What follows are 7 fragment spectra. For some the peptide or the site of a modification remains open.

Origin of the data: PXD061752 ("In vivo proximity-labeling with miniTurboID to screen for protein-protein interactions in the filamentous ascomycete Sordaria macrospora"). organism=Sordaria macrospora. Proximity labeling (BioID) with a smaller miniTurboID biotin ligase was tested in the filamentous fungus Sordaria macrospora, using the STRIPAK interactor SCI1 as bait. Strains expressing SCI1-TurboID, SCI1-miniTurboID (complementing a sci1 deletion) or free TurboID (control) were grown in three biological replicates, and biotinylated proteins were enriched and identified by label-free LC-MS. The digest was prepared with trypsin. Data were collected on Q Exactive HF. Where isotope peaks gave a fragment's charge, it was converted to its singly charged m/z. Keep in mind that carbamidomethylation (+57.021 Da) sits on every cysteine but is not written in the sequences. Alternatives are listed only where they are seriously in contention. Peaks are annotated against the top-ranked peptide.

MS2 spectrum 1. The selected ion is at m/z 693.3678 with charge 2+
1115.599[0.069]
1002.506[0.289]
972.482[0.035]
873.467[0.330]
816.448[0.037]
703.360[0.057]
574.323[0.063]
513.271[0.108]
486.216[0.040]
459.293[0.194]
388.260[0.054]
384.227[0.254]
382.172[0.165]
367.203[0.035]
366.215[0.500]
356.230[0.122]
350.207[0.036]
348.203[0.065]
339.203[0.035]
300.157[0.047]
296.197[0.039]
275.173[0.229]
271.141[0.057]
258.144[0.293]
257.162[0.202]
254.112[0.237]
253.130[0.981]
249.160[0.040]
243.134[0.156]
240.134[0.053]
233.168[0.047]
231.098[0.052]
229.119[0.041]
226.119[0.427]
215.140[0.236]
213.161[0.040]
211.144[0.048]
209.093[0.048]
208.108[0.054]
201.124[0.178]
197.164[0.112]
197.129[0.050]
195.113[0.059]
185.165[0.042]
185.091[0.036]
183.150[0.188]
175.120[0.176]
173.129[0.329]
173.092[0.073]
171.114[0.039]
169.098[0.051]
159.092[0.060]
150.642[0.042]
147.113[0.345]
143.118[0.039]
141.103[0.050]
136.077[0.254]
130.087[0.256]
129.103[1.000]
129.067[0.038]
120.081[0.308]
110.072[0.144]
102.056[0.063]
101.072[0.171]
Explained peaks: 129.103 [y1-18] | 253.130 [b2-18] | 366.215 [b3-18] | 147.113 [y1] | 873.467 [y8] | 258.144 [y2-17] | 1002.506 [y9] | 130.087 [y1-17] | 384.227 [b3] | 254.112 [b2-17] | 215.140 [internal LE-28] | 275.173 [y2] | 257.162 [y2-18] | 459.293 [y4] | 101.072 [imm. Q] | 243.134 [internal LE] | 356.230 [a3] | 513.271 [b4] | 1115.599 [y10] | 574.323 [y5] | 102.056 [imm. E] | 703.360 [y6] | 271.141 [b2] | 388.260 [y3] | 300.157 [internal LEG] | 171.114 [internal GL] | 143.118 [internal GL-28] | 816.448 [y7] | 367.203 [b3-17]
Match: (fo)-NKLEGLEDALQK (0.90)
Modified residues: formylation on the N-terminus
Chemical formula: C59H100N16O22
Calculated monoisotopic mass: 1384.7198 Da
Intensity explained: 65%
Backbone bonds with an ion: 10 of 11

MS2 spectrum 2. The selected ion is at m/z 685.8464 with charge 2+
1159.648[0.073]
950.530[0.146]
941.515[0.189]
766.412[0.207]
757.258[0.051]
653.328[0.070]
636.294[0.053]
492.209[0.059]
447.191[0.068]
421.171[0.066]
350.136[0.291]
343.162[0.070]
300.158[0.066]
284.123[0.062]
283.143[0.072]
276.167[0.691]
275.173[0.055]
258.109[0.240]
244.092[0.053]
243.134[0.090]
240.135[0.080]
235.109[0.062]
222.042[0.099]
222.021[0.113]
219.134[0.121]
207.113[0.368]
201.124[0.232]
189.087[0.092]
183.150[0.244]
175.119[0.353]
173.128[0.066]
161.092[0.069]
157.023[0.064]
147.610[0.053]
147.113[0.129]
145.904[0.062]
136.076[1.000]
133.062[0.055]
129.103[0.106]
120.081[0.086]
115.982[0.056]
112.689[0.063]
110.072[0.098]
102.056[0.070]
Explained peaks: 136.076 [imm. Y] | 276.167 [y2] | 207.113 [a2] | 175.119 [y1] | 350.136 [b3] | 258.109 [internal ADA] | 766.412 [y6] | 950.530 [y8] | 653.328 [y5] | 421.171 [b4] | 235.109 [b2] | 492.209 [b5]
Match: YADAAIIVYDTR (0.90)
Modified residues: none
Chemical formula: C62H95N15O20
Calculated monoisotopic mass: 1369.6878 Da
Intensity explained: 55%
Backbone bonds with an ion: 8 of 11

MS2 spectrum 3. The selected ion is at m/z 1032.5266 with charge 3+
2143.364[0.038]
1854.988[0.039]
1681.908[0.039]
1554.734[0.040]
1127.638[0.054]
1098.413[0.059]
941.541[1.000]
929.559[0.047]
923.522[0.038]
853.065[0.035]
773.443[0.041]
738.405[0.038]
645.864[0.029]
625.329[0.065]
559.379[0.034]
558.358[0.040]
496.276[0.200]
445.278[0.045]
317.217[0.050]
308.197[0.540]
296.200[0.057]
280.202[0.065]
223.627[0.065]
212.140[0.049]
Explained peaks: 941.541 [y9] | 308.197 [internal PPL] | 496.276 [b5] | 625.329 [internal PASQLQ] | 1127.638 [y11] | 317.217 [y3] | 445.278 [y4] | 773.443 [y7] | 558.358 [y5] | 923.522 [y9-18]
Match: STPPLPPTINDDDDDFLLSVPASQLQLGK as its M+2 isotope (0.85)
Modified residues: none
Chemical formula: C137H217N33O48
Calculated monoisotopic mass: 3092.5554 Da
Intensity explained: 77%
Backbone bonds with an ion: 7 of 28

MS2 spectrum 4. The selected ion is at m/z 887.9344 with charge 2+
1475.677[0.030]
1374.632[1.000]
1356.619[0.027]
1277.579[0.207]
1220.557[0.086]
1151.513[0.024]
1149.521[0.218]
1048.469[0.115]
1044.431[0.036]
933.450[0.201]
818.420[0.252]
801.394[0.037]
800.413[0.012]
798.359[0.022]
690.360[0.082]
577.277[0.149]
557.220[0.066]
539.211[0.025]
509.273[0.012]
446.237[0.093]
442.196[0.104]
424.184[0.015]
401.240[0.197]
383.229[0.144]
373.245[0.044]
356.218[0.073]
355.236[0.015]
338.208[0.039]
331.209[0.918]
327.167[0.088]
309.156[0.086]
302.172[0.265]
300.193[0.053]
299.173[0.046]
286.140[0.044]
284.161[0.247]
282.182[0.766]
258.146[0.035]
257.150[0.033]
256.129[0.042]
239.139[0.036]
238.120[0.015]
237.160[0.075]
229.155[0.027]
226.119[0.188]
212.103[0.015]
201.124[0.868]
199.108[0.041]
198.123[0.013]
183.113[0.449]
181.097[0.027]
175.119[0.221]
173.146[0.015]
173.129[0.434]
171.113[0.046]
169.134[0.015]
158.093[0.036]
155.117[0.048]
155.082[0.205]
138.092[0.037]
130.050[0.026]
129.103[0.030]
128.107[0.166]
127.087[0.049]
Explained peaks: -
Match: unidentified

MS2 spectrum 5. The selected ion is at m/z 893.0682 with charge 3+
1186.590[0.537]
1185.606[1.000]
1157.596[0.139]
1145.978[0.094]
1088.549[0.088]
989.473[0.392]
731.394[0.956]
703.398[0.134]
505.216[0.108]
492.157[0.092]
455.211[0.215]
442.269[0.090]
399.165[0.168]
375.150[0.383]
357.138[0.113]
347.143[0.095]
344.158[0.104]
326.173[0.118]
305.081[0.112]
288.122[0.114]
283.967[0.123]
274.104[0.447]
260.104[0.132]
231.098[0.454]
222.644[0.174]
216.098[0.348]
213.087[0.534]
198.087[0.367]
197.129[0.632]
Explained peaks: 1185.606 [y11] | 731.394 [y7] | 197.129 [internal PV] | 213.087 [internal PD] | 231.098 [internal ET] | 274.104 [b3] | 989.473 [y9] | 375.150 [b4] | 198.087 [internal QS-18] | 216.098 [internal QS] | 455.211 [internal PVEE] | 399.165 [internal PDW] | 260.104 [internal MQ] | 326.173 [internal PVE] | 357.138 [b4-18] | 344.158 [internal QSQ] | 1088.549 [y10]
Match: SGETPDWSASMQSQPVEEPTSALS(fo)K (0.15); SGETPDWSASMQSQPVEEPTS(fo)ALSK (0.15); SGETPDWSASMQSQPVEEPT(fo)SALSK (0.10)

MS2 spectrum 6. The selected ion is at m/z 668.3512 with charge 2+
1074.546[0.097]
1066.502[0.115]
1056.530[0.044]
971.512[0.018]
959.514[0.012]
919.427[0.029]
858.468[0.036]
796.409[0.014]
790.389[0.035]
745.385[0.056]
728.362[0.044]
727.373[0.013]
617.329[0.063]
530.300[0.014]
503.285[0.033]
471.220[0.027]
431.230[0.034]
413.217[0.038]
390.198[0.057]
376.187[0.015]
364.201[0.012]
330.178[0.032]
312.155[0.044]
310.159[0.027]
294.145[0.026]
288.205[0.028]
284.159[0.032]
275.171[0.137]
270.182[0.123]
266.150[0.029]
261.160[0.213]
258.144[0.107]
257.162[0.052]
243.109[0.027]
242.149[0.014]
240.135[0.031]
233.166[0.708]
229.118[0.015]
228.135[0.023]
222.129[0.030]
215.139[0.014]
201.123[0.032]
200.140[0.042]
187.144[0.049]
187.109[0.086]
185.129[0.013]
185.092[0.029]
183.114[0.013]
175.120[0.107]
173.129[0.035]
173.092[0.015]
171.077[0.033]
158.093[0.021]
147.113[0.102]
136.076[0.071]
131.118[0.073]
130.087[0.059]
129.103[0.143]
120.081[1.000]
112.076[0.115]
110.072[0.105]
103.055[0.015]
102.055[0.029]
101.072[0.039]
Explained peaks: -
Match: none found

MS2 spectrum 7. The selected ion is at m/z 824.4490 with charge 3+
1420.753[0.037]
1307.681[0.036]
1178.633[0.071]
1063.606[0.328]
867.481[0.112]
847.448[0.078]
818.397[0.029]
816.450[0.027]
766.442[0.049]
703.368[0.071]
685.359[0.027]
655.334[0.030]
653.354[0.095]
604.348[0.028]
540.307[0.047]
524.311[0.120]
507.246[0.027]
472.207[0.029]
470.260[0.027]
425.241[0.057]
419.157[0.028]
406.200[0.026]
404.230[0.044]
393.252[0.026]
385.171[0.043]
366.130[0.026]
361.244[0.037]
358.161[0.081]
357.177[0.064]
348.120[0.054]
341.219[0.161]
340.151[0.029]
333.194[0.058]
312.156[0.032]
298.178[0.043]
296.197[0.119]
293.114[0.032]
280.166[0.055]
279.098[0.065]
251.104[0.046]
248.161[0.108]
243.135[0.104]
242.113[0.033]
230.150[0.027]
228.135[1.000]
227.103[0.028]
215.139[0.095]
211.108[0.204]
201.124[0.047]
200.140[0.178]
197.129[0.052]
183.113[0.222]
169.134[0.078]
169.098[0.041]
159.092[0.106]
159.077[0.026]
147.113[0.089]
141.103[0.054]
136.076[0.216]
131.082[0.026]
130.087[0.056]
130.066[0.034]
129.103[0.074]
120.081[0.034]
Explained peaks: 1063.606 [y9] | 136.076 [imm. Y] | 341.219 [internal LNL] | 524.311 [y4] | 867.481 [y7] | 248.161 [y2] | 243.135 [b2] | 653.354 [y5] | 215.139 [a2] | 147.113 [y1] | 358.161 [internal LED] | 129.103 [y1-18] | 1178.633 [y10] | 703.368 [internal PVTIEY] | 357.177 [internal NLE] | 425.241 [y7-18(2+)] | 130.087 [y1-17] | 280.166 [internal PVT-18] | 766.442 [y6] | 540.307 [internal PVTIE] | 298.178 [internal PVT] | 1420.753 [y12] | 361.244 [y3] | 1307.681 [y11] | 312.156 [internal DPV] | 472.207 [internal NLED] | 340.151 [internal LED-18] | 507.246 [internal TIEY] | 230.150 [y2-18] | 470.260 [internal LNLE] | 406.200 [internal IEY]
Match: LEAQSHRLNLEDPVTIEYITK as its M+2 isotope (0.85)
Modified residues: none
Chemical formula: C109H177N29O36
Calculated monoisotopic mass: 2468.2911 Da
Intensity explained: 45%
Backbone bonds with an ion: 12 of 20